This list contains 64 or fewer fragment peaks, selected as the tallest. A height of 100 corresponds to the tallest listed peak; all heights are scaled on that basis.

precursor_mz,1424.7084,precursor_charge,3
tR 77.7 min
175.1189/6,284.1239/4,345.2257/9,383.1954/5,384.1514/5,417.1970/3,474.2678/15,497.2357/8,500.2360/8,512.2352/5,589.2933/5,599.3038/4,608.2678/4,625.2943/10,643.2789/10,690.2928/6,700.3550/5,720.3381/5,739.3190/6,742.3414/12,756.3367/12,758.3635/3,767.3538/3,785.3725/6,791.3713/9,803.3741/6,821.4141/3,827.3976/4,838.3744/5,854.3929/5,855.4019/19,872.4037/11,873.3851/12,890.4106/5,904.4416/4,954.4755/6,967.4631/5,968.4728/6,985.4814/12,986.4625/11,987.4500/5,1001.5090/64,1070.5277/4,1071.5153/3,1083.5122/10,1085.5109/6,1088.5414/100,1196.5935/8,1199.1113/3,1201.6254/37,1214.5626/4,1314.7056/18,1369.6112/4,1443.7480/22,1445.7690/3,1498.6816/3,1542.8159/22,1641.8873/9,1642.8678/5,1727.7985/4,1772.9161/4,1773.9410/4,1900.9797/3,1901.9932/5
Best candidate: TTDVTGDISLPEGVEMVMPGDNIQMVVELISPIAMDEGLR [99%]
Elemental formula: C182H303N45O64S4 | Calculated monoisotopic mass: 4271.0721 Da | Neutral mass: 4271.103 Da | Residues whose order the peaks leave open: T1-V4, T5-D7, L10-M18, P19-I23, P32-I33, G38-L39
Peak labels: 175.12 y1, 284.12 int. PEG, 345.23 y3, 383.20 int. PEGV, 384.15 int. PGDN, 417.20 b4, 474.27 y4, 497.24 int. PGDNI, 500.24 b5-H2O, 512.24 int. PEGVE, 589.29 y5, 625.29 int. PGDNIQ, 643.28 int. PEGVEM, 690.29 b7, 720.34 y6, 785.37 b8-H2O, 791.37 y7, 803.37 b8, 872.40 b9-H2O, 890.41 b9, 985.48 b10-H2O, 1001.51 y9, 1070.53 y10-H2O, 1071.52 y10-NH3, 1088.54 y10, 1199.11 y22++, 1201.63 y11, 1314.71 y12, 1443.75 y13, 1542.82 y14, 1641.89 y15, 1772.92 y16, 1900.98 y17, 1901.99 y17 isotope

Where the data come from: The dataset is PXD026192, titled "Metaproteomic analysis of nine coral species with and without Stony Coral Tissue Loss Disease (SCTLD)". Coral skeleton with tissue was lysed in 5% SDS by brushing and tip sonication, then reduced (DTT), alkylated (CAA) and trypsin-digested on micro S-traps; label-free bottom-up LC-MS/MS on an Orbitrap Fusion Lumos. Recorded for this sample: organism: Diploria labyrinthiformis; material: coral nubbin (tissue with skeleton). The digesting enzyme was trypsin. The instrument used was Orbitrap Fusion Lumos.